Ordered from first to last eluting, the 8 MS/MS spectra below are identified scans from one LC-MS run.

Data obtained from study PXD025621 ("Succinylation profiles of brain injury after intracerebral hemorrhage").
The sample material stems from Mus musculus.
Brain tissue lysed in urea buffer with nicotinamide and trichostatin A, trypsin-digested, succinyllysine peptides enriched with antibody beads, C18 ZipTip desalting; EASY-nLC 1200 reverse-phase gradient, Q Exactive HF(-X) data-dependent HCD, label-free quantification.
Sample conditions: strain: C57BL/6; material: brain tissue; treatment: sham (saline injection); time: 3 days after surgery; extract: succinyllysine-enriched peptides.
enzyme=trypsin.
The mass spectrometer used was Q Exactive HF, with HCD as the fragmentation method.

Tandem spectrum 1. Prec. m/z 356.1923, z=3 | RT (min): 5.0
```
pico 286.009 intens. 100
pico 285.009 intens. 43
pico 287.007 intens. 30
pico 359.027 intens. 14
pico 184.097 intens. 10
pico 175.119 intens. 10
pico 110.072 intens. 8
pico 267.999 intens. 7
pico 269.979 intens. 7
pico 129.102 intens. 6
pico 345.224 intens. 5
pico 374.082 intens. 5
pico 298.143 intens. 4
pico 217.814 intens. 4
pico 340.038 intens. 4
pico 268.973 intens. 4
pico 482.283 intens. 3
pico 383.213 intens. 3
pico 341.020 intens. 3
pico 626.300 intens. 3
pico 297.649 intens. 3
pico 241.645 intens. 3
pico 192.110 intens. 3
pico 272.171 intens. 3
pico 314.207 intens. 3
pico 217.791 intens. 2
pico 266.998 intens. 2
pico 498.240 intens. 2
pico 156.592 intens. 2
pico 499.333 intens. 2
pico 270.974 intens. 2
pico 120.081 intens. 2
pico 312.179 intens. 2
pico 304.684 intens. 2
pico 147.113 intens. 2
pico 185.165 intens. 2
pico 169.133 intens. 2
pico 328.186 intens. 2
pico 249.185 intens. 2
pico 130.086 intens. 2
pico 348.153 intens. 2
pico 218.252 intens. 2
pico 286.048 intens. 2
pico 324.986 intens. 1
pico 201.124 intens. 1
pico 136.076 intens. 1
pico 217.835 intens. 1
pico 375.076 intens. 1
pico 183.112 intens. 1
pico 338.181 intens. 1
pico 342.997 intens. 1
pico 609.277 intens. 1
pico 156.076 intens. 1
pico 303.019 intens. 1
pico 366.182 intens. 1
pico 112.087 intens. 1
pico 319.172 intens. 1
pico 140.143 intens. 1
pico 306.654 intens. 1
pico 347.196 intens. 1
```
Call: VK(succ)IQDAHR [fairly confident, 90%]
PTMs: succinylation on K2
Calculated monoisotopic mass: 1065.5567 Da
Precursor neutral mass: 1065.555 Da
Ions assigned: [(110.072, "Imm-H"), (112.087, "Imm-R-17"), (156.592, "y2^2+"), (175.119, "y1"), (192.110, "y3^2+"), (312.179, "y2"), (328.186, "b2"), (366.182, "y3-17"), (383.213, "y3"), (498.240, "y4"), (609.277, "y5-17"), (626.300, "y5")]

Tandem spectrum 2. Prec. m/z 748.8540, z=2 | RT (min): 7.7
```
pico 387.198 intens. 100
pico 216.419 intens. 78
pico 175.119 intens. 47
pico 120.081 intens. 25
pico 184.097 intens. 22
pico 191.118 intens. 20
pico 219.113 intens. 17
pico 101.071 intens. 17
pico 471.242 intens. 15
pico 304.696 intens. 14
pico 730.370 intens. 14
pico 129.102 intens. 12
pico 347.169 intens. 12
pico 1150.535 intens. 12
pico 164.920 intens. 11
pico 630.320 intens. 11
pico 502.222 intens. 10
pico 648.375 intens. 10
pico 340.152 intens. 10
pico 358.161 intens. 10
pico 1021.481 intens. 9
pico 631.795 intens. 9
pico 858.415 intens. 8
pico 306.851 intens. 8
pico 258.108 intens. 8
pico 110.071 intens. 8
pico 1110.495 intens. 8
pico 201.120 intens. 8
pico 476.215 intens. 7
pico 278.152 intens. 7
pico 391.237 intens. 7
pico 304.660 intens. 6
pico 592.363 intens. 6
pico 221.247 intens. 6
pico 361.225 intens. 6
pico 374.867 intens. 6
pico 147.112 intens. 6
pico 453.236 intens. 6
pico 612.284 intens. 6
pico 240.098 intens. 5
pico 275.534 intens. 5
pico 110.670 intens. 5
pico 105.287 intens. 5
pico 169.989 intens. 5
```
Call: FAQEYK(succ)KDPDR [fairly confident, 95%]; or FAQEYKK(succ)DPDR [doubtful, 5%]
The peaks do not settle the modification site.
PTMs: succinylation on K6
Calculated monoisotopic mass: 1495.6943 Da
Precursor neutral mass: 1495.693 Da
Ions assigned for the leading candidate: [(101.071, "Imm-Q"), (120.081, "Imm-F"), (175.119, "y1"), (191.118, "a2"), (219.113, "b2"), (240.098, "internal-QE-18"), (258.108, "internal-QE"), (347.169, "b3"), (387.198, "y3"), (476.215, "b4"), (502.222, "y4"), (630.320, "y5"), (858.415, "y6"), (1021.481, "y7"), (1110.495, "b8"), (1150.535, "y8")]

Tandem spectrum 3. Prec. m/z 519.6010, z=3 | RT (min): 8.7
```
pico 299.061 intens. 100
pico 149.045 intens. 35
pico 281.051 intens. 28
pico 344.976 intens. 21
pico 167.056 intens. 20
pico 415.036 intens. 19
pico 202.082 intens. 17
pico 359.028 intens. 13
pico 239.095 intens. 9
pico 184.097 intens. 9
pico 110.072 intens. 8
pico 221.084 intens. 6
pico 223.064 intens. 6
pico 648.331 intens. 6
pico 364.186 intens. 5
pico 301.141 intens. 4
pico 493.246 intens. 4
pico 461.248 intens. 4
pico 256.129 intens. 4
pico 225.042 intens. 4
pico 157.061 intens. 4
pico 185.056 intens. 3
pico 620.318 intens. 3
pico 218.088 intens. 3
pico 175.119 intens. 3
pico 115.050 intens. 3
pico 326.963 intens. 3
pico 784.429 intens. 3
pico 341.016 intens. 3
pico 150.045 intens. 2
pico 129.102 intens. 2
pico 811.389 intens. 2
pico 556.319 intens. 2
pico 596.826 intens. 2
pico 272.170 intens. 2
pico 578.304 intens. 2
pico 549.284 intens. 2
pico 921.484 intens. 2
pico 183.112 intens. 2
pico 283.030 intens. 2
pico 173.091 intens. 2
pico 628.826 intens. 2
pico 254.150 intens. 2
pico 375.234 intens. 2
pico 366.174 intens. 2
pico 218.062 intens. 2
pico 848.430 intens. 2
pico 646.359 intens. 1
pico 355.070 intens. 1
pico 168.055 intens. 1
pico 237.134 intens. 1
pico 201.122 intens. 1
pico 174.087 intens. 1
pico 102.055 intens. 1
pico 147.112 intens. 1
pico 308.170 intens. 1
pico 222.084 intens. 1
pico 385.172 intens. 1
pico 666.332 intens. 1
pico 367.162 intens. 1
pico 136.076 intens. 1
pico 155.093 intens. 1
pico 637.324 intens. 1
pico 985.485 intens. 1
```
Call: SNVTAVHK(succ)ANIM(ox)R [fairly confident, 90%]
PTMs: succinylation on K8 and oxidation on M12
Calculated monoisotopic mass: 1555.7777 Da
Precursor neutral mass: 1555.781 Da
Ions assigned: [(110.072, "Imm-H"), (174.087, "a2"), (175.119, "y1"), (185.056, "b2-17"), (202.082, "b2"), (385.172, "b4-17"), (461.248, "y7-64^2+"), (493.246, "y7^2+"), (549.284, "y4"), (556.319, "y5-64"), (578.304, "y9^2+"), (596.826, "y10-64^2+"), (620.318, "y5"), (628.826, "y10^2+"), (784.429, "y6-64"), (848.430, "y6"), (921.484, "y7-64"), (985.485, "y7")]

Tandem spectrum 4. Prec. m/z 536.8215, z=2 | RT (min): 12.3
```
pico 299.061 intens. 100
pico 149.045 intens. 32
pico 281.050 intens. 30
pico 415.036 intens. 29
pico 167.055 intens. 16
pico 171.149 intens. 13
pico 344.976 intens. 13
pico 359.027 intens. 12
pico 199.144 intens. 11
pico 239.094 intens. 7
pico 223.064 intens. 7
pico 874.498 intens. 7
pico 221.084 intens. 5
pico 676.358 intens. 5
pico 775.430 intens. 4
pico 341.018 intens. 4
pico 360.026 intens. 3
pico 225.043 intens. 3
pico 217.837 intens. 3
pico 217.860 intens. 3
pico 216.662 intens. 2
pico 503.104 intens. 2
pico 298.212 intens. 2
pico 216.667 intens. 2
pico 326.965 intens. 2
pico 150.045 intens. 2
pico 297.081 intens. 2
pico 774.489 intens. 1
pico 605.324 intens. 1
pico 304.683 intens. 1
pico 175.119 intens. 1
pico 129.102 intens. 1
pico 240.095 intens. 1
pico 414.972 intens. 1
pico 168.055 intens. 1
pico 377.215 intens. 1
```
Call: VVVVAK(succ)TTR [fairly confident, 90%]
PTMs: succinylation on K6
Calculated monoisotopic mass: 1071.6288 Da
Precursor neutral mass: 1071.628 Da
Ions assigned: [(171.149, "a2"), (175.119, "y1"), (199.144, "b2"), (298.212, "b3"), (377.215, "y3"), (605.324, "y4"), (676.358, "y5"), (775.430, "y6"), (874.498, "y7")]

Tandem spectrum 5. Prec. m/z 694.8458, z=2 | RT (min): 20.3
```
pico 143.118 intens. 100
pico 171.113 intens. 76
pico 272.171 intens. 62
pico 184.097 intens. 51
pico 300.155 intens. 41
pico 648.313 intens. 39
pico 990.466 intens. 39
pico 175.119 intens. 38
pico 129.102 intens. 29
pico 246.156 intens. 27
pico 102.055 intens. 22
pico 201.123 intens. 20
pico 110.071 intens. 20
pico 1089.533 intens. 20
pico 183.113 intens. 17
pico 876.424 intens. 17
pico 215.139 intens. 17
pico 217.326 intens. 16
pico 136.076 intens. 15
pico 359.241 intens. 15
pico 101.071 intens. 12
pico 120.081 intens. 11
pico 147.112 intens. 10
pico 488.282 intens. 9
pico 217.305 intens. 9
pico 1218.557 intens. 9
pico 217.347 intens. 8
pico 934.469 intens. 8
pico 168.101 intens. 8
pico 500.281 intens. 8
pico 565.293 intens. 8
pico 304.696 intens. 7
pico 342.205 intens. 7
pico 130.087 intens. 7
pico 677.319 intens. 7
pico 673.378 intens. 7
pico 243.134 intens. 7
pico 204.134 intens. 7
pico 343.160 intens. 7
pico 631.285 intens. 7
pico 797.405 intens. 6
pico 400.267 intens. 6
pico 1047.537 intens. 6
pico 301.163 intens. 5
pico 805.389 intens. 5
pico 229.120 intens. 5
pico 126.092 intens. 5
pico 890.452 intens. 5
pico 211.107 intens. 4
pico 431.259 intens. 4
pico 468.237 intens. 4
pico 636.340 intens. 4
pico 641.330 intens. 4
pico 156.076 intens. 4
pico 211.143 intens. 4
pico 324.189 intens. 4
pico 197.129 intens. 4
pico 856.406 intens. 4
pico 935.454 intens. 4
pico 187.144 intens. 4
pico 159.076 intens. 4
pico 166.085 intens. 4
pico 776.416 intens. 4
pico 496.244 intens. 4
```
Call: GLEVNK(succ)C(cam)EIAR [confident, 99%]
PTMs: succinylation on K6 and carbamidomethylation on C7
Calculated monoisotopic mass: 1387.6766 Da
Precursor neutral mass: 1387.677 Da
Ions assigned: [(102.055, "Imm-E"), (143.118, "a2"), (171.113, "b2"), (175.119, "y1"), (201.123, "internal-EV-28"), (211.107, "internal-EV-18"), (215.139, "internal-LE-28"), (229.120, "internal-EV"), (243.134, "internal-LE"), (246.156, "y2"), (300.155, "b3"), (324.189, "internal-LEV-18"), (342.205, "internal-LEV"), (343.160, "internal-NK(succ)"), (359.241, "y3"), (488.282, "y4"), (496.244, "b5-17"), (631.285, "y5-17"), (648.313, "y5"), (876.424, "y6"), (990.466, "y7"), (1089.533, "y8")]

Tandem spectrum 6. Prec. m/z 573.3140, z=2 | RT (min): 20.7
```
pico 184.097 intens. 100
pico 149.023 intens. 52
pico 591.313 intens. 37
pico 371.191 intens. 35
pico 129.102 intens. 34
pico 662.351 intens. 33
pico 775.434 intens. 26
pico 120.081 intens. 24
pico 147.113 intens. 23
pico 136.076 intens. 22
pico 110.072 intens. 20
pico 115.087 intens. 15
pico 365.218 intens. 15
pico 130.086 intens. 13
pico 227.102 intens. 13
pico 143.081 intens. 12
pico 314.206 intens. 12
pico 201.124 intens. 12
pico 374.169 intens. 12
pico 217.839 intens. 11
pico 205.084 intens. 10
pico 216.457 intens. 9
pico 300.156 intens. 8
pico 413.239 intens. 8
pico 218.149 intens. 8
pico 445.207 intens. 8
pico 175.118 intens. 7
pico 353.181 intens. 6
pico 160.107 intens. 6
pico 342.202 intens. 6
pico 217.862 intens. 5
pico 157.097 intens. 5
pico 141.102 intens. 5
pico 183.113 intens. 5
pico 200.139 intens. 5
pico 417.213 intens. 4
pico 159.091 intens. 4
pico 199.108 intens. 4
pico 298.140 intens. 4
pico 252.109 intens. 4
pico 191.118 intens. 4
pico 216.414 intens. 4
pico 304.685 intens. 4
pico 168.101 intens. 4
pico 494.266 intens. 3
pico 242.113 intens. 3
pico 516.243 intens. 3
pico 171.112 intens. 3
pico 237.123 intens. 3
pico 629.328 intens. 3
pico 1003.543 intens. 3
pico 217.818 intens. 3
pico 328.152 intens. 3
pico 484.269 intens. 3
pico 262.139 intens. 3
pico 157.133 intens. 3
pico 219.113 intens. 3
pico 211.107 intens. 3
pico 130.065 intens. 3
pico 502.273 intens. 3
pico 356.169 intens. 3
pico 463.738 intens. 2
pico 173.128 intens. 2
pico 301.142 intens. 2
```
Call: AAK(succ)LAPEFAK [confident, 99%]
PTMs: succinylation on K3
Calculated monoisotopic mass: 1144.6128 Da
Precursor neutral mass: 1144.613 Da
Ions assigned: [(115.087, "a2"), (120.081, "Imm-F"), (129.102, "y1-18"), (130.086, "y1-17"), (143.081, "b2"), (147.113, "y1"), (200.139, "y2-18"), (201.124, "y2-17"), (218.149, "y2"), (298.140, "internal-APE"), (353.181, "b3-18"), (365.218, "y3"), (371.191, "b3"), (374.169, "internal-PEF"), (413.239, "internal-AK(succ)L"), (445.207, "internal-APEF"), (502.273, "y8^2+"), (591.313, "y5"), (662.351, "y6"), (775.434, "y7"), (1003.543, "y8")]

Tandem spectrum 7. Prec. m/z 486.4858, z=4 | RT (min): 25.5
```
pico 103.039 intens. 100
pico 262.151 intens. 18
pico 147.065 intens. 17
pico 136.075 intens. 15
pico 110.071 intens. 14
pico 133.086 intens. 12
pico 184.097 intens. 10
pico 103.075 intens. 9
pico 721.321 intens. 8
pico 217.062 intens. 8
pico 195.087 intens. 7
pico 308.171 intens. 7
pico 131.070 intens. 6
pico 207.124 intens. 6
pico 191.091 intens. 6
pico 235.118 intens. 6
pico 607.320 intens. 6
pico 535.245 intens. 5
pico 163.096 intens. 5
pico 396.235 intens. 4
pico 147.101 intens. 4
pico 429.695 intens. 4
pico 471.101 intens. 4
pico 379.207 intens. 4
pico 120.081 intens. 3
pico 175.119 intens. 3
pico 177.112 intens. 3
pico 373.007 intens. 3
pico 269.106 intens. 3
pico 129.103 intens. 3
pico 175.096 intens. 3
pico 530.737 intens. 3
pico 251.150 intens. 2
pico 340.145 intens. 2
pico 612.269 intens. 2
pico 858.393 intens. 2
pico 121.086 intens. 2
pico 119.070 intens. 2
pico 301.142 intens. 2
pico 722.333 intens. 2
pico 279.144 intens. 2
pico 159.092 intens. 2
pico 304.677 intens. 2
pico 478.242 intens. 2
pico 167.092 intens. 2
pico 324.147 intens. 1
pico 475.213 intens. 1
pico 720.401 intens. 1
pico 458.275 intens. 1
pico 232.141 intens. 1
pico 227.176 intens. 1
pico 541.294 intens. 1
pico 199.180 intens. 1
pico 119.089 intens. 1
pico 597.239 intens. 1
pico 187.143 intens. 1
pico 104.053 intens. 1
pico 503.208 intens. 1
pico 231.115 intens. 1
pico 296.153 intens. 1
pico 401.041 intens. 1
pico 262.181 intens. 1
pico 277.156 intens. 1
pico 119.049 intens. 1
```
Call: GHLAK(succ)IYAMHWGTDSR [confident, 99%]
PTMs: succinylation on K5
Calculated monoisotopic mass: 1941.9156 Da
Precursor neutral mass: 1941.914 Da
Ions assigned: [(104.053, "Imm-M"), (110.071, "Imm-H"), (136.075, "Imm-Y"), (159.092, "Imm-W"), (167.092, "a2"), (175.119, "y1"), (195.087, "b2"), (262.151, "y2"), (308.171, "b3"), (340.145, "internal-AMH"), (379.207, "b4"), (429.695, "y7^2+"), (503.208, "internal-YAMH"), (530.737, "y9^2+"), (535.245, "y5"), (607.320, "b5"), (612.269, "y10^2+"), (720.401, "b6"), (721.321, "y6"), (858.393, "y7")]

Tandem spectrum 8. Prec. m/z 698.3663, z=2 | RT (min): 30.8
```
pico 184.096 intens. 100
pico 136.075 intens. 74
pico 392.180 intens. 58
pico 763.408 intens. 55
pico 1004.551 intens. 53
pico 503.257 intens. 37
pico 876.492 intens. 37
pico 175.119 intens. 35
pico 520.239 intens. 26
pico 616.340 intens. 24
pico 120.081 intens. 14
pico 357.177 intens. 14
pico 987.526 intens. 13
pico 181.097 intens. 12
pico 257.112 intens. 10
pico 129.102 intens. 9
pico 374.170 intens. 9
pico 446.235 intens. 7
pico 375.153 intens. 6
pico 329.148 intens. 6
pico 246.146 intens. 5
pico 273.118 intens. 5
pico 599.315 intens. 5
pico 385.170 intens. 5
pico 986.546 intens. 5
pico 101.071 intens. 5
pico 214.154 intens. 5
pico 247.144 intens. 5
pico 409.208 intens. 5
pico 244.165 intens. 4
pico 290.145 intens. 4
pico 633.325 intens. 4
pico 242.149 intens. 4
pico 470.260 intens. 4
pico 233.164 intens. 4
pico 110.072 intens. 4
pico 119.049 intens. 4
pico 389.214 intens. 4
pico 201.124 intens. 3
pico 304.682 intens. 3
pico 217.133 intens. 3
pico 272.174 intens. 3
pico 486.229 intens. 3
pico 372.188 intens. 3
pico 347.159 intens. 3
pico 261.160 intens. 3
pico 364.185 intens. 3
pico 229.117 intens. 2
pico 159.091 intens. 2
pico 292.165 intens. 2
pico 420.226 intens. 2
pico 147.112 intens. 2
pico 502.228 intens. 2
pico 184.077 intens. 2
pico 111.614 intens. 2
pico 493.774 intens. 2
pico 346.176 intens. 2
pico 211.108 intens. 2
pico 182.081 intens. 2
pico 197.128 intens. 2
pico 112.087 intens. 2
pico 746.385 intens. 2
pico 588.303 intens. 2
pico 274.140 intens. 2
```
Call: YK(succ)QIFLGGVDR [confident, 99%]
PTMs: succinylation on K2
Calculated monoisotopic mass: 1394.7194 Da
Precursor neutral mass: 1394.718 Da
Ions assigned: [(101.071, "Imm-Q"), (112.087, "Imm-R-17"), (120.081, "Imm-F"), (136.075, "Imm-Y"), (175.119, "y1"), (214.154, "internal-QI-28"), (233.164, "internal-IF-28"), (242.149, "internal-QI"), (261.160, "internal-IF"), (273.118, "y2-17"), (290.145, "y2"), (329.148, "internal-GGVD"), (357.177, "internal-K(succ)Q"), (364.185, "a2"), (372.188, "y3-17"), (374.170, "b2-18"), (375.153, "b2-17"), (389.214, "y3"), (392.180, "b2"), (446.235, "y4"), (470.260, "internal-K(succ)QI"), (486.229, "y5-17"), (493.774, "y9-18^2+"), (502.228, "b3-18"), (503.257, "y5"), (520.239, "b3"), (599.315, "y6-17"), (616.340, "y6"), (633.325, "b4"), (746.385, "y7-17"), (763.408, "y7"), (876.492, "y8"), (986.546, "y9-18"), (987.526, "y9-17"), (1004.551, "y9")]